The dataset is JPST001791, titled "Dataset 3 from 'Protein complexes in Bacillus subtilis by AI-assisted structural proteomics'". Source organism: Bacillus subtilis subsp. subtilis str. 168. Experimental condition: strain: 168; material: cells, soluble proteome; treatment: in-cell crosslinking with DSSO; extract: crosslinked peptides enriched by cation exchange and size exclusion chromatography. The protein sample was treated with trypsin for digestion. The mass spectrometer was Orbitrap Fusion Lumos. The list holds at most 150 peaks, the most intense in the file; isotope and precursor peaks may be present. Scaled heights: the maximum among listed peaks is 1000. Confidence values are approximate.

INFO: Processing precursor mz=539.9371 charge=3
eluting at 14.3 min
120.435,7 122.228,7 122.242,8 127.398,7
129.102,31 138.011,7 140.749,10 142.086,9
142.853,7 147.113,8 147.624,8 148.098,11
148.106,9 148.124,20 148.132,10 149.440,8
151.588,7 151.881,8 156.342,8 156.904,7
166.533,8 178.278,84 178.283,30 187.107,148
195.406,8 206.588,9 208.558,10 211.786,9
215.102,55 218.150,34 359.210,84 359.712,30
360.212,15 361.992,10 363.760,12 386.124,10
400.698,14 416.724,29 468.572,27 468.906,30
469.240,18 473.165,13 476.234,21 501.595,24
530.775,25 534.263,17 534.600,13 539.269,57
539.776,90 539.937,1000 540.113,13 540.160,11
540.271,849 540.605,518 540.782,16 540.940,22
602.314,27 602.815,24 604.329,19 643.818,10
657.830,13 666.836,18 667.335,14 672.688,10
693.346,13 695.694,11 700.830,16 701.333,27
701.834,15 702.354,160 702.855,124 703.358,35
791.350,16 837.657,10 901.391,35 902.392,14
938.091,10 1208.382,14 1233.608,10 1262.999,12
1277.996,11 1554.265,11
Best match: DVAEKQDDIKEEAK
Estimated probability: 0.99
Mods: none; Formula: C67H112N18O28; Calculated monoisotopic mass: 1616.7893 Da; Precursor mass error: +0.1 ppm; Explained intensity: 83%; Bond coverage: 10 of 13; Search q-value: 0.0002; Taxon: Bacillus subtilis; Order not fixed by the main ion series: K5-D7
Peak identities: 129.102: y1-H2O, 147.113: y1, 187.107: a2, 215.102: b2, 218.150: y2, 359.210: y6++, 359.712: y6++ isotope, 360.212: y6++ 2nd isotope, 416.724: y7++, 468.572: y12+++, 468.906: y12+++ isotope, 469.240: y12+++ 2nd isotope, 476.234: y4, 501.595: y13+++, 534.263: precursor-NH3+++, 534.600: precursor-NH3+++ isotope, 539.937: precursor+++, 540.271: precursor+++ isotope, 540.605: precursor+++ 2nd isotope, 540.940: precursor+++ 3rd isotope, 602.314: y10++, 602.815: y10++ isotope, 604.329: y5, 657.830: y11-H2O++, 666.836: y11++, 667.335: y11++ isotope, 693.346: y12-H2O++, 700.830: b12++, 701.333: b12++ isotope, 701.834: b12++ 2nd isotope, 702.354: y12++, 702.855: y12++ isotope, 703.358: y12++ 2nd isotope, 901.391: b8, 902.392: b8 isotope